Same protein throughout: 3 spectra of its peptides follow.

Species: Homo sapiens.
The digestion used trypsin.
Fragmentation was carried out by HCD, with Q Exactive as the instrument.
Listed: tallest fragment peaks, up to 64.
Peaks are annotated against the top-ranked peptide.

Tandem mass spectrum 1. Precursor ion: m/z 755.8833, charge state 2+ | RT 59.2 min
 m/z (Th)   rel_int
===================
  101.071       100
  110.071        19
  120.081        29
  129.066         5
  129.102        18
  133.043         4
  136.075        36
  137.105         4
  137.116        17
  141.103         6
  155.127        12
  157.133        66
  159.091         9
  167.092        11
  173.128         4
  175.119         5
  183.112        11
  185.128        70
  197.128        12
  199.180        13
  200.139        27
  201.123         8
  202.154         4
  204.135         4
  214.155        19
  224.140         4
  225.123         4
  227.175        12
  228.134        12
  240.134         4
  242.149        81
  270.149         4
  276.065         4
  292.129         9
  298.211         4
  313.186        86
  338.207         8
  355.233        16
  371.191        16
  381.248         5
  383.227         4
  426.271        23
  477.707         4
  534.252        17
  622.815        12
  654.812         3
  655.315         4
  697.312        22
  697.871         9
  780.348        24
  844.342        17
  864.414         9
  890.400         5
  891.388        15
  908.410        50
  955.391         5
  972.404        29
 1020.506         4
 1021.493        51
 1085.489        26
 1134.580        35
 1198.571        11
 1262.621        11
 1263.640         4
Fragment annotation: 242.149 -> y2 +GR[Label:13C(6)15N(4)]; 371.191 -> y3 +E; 534.252 -> y4 +Y; 697.312 -> y5 +Y; 844.342 -> y6 +M[Oxidation]; 972.404 -> y7 +Q; 1085.489 -> y8 +L; 1198.571 -> y9 +L; 185.128 -> b2 +AL; 313.186 -> b3 +Q; 426.271 -> b4 +L; 225.123 -> y2-NH3; 780.348 -> y6-CH4SO; 908.410 -> y7-CH4SO; 955.391 -> y7-NH3; 477.707 -> y7-H2O++; 1021.493 -> y8-CH4SO; 1134.580 -> y9-CH4SO; 654.812 -> y10-H2O++; 655.315 -> y10-NH3++; 157.133 -> a2; 199.180 -> int LL-CO; 227.175 -> int LL; 355.233 -> int LQL; 101.071 -> imm(Q); 136.075 -> imm(Y)
Matches:
#1 ALQLLQM[Oxidation]YYEGR[Label:13C(6)15N(4)], confident

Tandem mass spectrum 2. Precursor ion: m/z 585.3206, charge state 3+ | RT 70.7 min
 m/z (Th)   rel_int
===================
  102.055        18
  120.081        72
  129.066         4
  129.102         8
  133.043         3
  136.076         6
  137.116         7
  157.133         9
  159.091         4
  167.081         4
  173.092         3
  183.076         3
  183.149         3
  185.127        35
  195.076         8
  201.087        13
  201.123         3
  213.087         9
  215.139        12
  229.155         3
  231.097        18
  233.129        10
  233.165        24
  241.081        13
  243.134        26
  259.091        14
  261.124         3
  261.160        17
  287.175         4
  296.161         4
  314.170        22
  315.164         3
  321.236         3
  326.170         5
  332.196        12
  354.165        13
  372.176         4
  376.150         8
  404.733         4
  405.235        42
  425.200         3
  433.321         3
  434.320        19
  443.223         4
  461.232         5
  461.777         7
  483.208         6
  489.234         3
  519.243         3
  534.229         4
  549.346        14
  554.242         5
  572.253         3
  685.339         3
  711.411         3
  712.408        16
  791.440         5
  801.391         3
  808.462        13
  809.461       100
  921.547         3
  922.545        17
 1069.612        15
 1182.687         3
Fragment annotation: 185.127 -> y1 +R[Label:13C(6)15N(4)]; 321.236 -> y2 +K[Label:13C(6)15N(2)]; 434.320 -> y3 +L; 549.346 -> y4 +D; 712.408 -> y5 +Y; 809.461 -> y6 +P; 405.235 -> y6++; 922.545 -> y7 +L; 461.777 -> y7++; 1069.612 -> y8 +F; 1182.687 -> y9 +L; 259.091 -> b2 +EE; 372.176 -> b3 +L; 572.253 -> b5 +EA; 685.339 -> b6 +L; 241.081 -> b2-H2O; 354.165 -> b3-H2O; 483.208 -> b4-H2O; 554.242 -> b5-H2O; 102.055 -> a1; 231.097 -> a2; 173.092 -> int EA-CO; 183.076 -> int EA-H2O; 201.087 -> int EA; 215.139 -> int EL-CO; 233.129 -> int PY-CO; 233.165 -> int LF-CO; 243.134 -> int EL; 261.124 -> int PY; 261.160 -> int LF; 296.161 -> int LEA-H2O; 314.170 -> int LEA; 332.196 -> int ALF; 376.150 -> int PYD; 489.234 -> int LPYD; 120.081 -> imm(F); 136.076 -> imm(Y)
Matches:
#1 EELEALFLPYDLK[Label:13C(6)15N(2)]R[Label:13C(6)15N(4)], confident

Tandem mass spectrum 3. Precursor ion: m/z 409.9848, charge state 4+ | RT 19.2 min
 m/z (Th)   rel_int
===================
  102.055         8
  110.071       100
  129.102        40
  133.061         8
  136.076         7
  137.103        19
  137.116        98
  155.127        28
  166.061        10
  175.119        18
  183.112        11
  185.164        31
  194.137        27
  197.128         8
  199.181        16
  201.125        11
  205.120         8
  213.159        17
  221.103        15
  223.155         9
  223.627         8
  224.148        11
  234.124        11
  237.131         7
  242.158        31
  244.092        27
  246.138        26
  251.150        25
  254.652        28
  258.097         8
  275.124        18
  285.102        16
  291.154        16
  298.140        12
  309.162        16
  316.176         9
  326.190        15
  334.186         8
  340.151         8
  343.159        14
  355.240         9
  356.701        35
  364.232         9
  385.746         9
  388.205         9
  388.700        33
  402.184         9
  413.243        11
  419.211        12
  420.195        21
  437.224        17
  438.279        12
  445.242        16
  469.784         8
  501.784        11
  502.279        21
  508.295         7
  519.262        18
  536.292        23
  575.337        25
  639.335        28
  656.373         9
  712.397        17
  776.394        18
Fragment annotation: 155.127 -> y1 +K[Label:13C(6)15N(2)]; 242.158 -> y2 +S; 355.240 -> y3 +L; 502.279 -> y4 +M[Oxidation]; 639.335 -> y5 +H; 776.394 -> y6 +H; 388.700 -> y6++; 445.242 -> y7++ +L; 501.784 -> y8++ +I; 194.137 -> b2 +GK[Label:13C(6)15N(2)]; 309.162 -> b3 +D; 437.224 -> b4 +Q; 536.292 -> b5 +V; 137.116 -> y1-H2O; 224.148 -> y2-H2O; 438.279 -> y4-CH4SO; 575.337 -> y5-CH4SO; 712.397 -> y6-CH4SO; 356.701 -> y6-CH4SO++; 413.243 -> y7-CH4SO++; 469.784 -> y8-CH4SO++; 656.373 -> y11-NH3++; 291.154 -> b3-H2O; 419.211 -> b4-H2O; 420.195 -> b4-NH3; 519.262 -> b5-NH3; 508.295 -> a5; 343.159 -> int DQV; 364.232 -> int ILH; 110.071 -> imm(H)
Matches:
#1 GK[Label:13C(6)15N(2)]DQVVILHHM[Oxidation]LSK[Label:13C(6)15N(2)], confident

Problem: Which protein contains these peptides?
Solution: RNA cytidine acetyltransferase (NAT10, Q9H0A0).

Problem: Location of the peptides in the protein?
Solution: GKDQVVILHHMLSK (33-46), ALQLLQMYYEGR (644-655), EELEALFLPYDLKR (811-824).

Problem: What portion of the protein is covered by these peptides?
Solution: A total of 40 of 1025 residues (4%).